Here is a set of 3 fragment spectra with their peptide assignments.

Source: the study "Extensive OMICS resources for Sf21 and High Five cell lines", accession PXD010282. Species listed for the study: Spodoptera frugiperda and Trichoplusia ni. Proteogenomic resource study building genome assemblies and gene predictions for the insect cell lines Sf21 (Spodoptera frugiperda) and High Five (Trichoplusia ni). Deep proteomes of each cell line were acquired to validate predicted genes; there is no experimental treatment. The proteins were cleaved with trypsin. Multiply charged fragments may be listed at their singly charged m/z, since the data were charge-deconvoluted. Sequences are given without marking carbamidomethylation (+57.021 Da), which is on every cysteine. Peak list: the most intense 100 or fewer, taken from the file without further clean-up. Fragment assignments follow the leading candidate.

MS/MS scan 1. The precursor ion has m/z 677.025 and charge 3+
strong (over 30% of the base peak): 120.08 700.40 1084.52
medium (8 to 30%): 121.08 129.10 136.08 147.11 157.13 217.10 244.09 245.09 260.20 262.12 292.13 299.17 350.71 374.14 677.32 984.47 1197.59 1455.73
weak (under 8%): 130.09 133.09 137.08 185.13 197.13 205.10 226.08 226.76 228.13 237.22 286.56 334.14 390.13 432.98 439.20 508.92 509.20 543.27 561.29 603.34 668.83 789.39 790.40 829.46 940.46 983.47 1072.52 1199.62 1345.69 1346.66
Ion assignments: 147.11 is y1 +K | 603.34 is y5 | 700.40 is y6 +P | 350.71 is y6^2+ | 829.46 is y7 +E | 1072.52 is y9 +NE | 185.13 is b2 +AL | 299.17 is b3 +N | 129.10 is y1-H2O | 130.09 is y1-NH3 | 940.46 is y8-H2O | 157.13 is a2 | 205.10 is int. GF | 226.08 is int. NE-H2O | 228.13 is int. LN | 244.09 is int. NE | 334.14 is int. GFE | 120.08 is immonium F | 121.08 is immonium F 13C
Leading candidate: ALNLGFEVLNEEPSLQQK
Est. probability: 0.90
Could also be: n/a
Modified residues: none; Order taken from the database: A1-L2, L4-L9, N10-E11, S14-Q17

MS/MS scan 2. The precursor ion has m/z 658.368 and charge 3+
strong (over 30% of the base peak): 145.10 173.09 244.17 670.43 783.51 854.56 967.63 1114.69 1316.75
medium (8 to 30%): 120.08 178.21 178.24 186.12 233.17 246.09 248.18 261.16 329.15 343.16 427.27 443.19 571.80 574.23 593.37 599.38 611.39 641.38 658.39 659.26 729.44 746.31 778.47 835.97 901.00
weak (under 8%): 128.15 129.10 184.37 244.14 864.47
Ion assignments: 244.17 is y2 +PK | 599.38 is y5 +NKL | 670.43 is y6 +A | 783.51 is y7 +I | 854.56 is y8 +A | 967.63 is y9 +L | 1114.69 is y10 +F | 778.47 is y14^2+ | 901.00 is y16^2+ +MN | 173.09 is b2 +TA | 746.31 is b7 | 129.10 is y1-H2O | 145.10 is a2 | 233.17 is int. IF-CO | 246.09 is int. MN | 261.16 is int. IF | 329.15 is int. VND | 343.16 is int. NDI | 427.27 is int. IANK | 443.19 is int. NVND | 120.08 is immonium F
Leading candidate: TAMNVNDIFLAIANKLPK
Est. probability: 0.99
Could also be: n/a
Modified residues: none; Order taken from the database: T1-A2, M3-N4, V5-D7, N14-L16, P17-K18

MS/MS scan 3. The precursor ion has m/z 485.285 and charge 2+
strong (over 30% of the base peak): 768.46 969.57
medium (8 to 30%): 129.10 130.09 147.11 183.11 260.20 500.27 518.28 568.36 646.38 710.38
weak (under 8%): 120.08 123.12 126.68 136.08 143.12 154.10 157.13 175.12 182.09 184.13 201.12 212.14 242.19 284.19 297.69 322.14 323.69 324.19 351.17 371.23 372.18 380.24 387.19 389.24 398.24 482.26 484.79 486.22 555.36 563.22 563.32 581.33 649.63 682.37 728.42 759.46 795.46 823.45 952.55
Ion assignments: 147.11 is y1 +K | 260.20 is y2 +L | 389.24 is y3 +E | 518.28 is y4 +E | 646.38 is y5 +K | 323.69 is y5^2+ | 759.46 is y6 +I | 380.24 is y6^2+ | 324.19 is b3 +[Gln->pyro-Glu]-QVI | 581.33 is b5 +KE | 710.38 is b6 +E | 823.45 is b7 +L | 129.10 is y1-H2O | 130.09 is y1-NH3 | 242.19 is y2-H2O | 371.23 is y3-H2O | 500.27 is y4-H2O | 563.32 is b5-H2O | 183.11 is a2 | 682.37 is a6 | 795.46 is a7 | 969.57 is precursor | 372.18 is int. EEL | 387.19 is int. KEE
Leading candidate: [Gln->pyro-Glu]-QVIKEELK
Est. probability: 0.99
Could also be: n/a
Modified residues: cyclisation to pyroglutamate on the N-terminus; Order taken from the database: Q1-V2